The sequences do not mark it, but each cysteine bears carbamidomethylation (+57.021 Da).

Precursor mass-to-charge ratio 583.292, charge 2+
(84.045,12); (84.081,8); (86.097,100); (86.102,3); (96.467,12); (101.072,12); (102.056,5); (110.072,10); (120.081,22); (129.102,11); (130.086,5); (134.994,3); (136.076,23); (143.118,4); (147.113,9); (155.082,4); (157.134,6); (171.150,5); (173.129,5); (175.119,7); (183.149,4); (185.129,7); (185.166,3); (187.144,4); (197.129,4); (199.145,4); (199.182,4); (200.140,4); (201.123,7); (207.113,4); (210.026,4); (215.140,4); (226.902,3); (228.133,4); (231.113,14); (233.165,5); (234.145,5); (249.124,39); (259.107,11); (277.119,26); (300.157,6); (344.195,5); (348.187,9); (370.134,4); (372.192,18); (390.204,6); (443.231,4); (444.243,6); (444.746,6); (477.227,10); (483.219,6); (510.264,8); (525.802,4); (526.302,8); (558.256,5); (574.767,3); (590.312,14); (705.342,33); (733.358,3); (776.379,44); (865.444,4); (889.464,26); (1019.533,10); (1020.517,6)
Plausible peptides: {"EFLADIENSK": "99%"}
Mods: none | Theoretical neutral mass: 1164.5663 Da | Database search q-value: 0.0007 | Source protein: glucuronosyltransferase (WBGene00095318, A0A2A6C3F5) | Protein's organism: Pristionchus pacificus | Neutral mass: 1164.569 Da | Order taken from the database: E1-F2
Interpreted peaks:
(84.045,12) = immonium E-H2O; (84.081,8) = immonium K-NH3; (86.097,100) = immonium L/I; (86.102,3) = ?; (96.467,12) = ?; (101.072,12) = ?; (102.056,5) = a1+; (110.072,10) = ?; (120.081,22) = immonium F; (129.102,11) = y1-H2O+; (130.086,5) = y1-NH3+; (134.994,3) = ?; (136.076,23) = ?; (143.118,4) = ?; (147.113,9) = y1+; (155.082,4) = ?; (157.134,6) = int(LA-CO); (171.150,5) = ?; (173.129,5) = ?; (175.119,7) = ?; (183.149,4) = ?; (185.129,7) = int(LA); (185.166,3) = ?; (187.144,4) = ?; (197.129,4) = ?; (199.145,4) = ?; (199.182,4) = ?; (200.140,4) = ?; (201.123,7) = ?; (207.113,4) = ?; (210.026,4) = ?; (215.140,4) = ?; (226.902,3) = ?; (228.133,4) = ?; (231.113,14) = ?; (233.165,5) = ?; (234.145,5) = y2+; (249.124,39) = a2+; (259.107,11) = b2-H2O+; (277.119,26) = b2+; (300.157,6) = int(LAD); (344.195,5) = ?; (348.187,9) = y3+; (370.134,4) = ?; (372.192,18) = b3-H2O+; (390.204,6) = b3+; (443.231,4) = b4-H2O+; (444.243,6) = ?; (444.746,6) = ?; (477.227,10) = y4+; (483.219,6) = ?; (510.264,8) = y9-NH3++; (525.802,4) = ?; (526.302,8) = ?; (558.256,5) = b5-H2O+; (574.767,3) = ?; (590.312,14) = y5+; (705.342,33) = y6+; (733.358,3) = ?; (776.379,44) = y7+; (865.444,4) = ?; (889.464,26) = y8+; (1019.533,10) = ?; (1020.517,6) = ?

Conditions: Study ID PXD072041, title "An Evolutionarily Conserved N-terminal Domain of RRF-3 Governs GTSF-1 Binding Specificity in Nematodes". The study covers Caenorhabditis briggsae and Pristionchus pacificus. The sample: material: whole animals (gravid adults); genotype: wild type; treatment: IgG control (rabbit IgG); time: adult; extract: immunoprecipitation. The protease here was trypsin. For these measurements the instrument was Q Exactive Plus and fragmentation was done by HCD.